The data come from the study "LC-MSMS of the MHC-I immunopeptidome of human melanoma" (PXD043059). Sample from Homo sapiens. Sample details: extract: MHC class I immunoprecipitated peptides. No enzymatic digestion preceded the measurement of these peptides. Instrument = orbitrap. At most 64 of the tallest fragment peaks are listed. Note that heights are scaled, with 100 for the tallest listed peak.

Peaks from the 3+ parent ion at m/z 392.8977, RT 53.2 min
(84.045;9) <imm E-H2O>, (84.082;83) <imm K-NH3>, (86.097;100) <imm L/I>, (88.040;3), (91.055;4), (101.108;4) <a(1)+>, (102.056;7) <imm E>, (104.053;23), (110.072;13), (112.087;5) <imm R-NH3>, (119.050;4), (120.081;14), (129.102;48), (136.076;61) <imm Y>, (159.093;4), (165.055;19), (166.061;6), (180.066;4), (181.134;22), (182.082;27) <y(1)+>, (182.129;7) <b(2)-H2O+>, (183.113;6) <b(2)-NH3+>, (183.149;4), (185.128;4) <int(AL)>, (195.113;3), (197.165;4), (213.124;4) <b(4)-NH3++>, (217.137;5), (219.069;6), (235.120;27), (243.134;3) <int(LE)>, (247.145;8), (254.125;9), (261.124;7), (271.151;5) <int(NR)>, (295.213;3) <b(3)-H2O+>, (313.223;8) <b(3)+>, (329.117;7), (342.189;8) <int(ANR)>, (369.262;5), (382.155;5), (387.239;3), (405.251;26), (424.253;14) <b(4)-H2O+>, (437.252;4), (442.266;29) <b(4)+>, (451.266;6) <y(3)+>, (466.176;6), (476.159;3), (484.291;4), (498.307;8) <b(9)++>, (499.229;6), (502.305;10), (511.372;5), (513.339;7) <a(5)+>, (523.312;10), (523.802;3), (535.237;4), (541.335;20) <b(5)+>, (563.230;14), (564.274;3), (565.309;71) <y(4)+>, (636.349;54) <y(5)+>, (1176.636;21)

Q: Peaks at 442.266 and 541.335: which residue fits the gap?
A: The spacing comes out at 99.069. That corresponds to valine (V), residue mass 99.068.

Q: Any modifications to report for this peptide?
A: None to report.

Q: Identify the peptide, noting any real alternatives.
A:
1. KALEVANRLY (prob. 99%)
Further peaks fit a co-eluting peptide: KIYPLPHM(ox)Y, charge 3, m/z 393.21; its peaks: y(2)+ 329.117, b(3)+ 405.251, y(3)+ 466.176, b(4)+ 502.305, y(4)+ 563.230